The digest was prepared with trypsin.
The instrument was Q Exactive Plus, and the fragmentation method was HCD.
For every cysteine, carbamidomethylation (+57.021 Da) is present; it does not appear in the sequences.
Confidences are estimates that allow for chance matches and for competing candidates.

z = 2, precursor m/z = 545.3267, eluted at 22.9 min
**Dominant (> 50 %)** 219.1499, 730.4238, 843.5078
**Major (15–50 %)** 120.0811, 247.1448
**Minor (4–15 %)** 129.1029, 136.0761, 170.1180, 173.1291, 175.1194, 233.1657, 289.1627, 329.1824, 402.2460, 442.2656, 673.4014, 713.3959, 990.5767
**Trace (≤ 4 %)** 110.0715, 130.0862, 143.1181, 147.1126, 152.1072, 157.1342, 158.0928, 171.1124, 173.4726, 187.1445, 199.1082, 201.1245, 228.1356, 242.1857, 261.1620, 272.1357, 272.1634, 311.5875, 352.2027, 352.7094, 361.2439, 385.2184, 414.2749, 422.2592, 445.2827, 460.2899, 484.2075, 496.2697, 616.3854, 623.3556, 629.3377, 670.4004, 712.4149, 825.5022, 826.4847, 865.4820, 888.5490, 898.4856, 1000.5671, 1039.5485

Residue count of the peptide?
Peptide length = 9 residues.

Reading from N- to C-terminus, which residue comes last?
R, that is, arginine.

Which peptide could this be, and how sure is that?
VFIGGK[+86.0368]INR (confidence 90%)

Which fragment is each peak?
175.12 -> y1, 289.16 -> y2, 402.25 -> y3, 616.39 -> y4, 673.40 -> y5, 730.42 -> y6, 843.51 -> y7, 422.26 -> y7^2, 990.58 -> y8, 247.14 -> b2, 158.09 -> y1-NH3, 272.14 -> y2-NH3, 385.22 -> y3-NH3, 713.40 -> y6-NH3, 826.48 -> y7-NH3, 670.40 -> b6-H2O, 219.15 -> a2, 143.12 -> int(IG-CO), 171.11 -> int(IG), 228.14 -> int(IN), 233.17 -> int(FI-CO), 261.16 -> int(FI), 272.16 -> int(GK[+86.0368]), 329.18 -> int(GGK[+86.0368]), 442.27 -> int(K[+86.0368]IN), 120.08 -> F immonium

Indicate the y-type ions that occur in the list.
y1, y2, y3, y4, y5, y6, y7 and y8.

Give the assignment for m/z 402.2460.
The signal at m/z 402.2460 corresponds to y3, namely the last 3 residues (INR), charge 1+.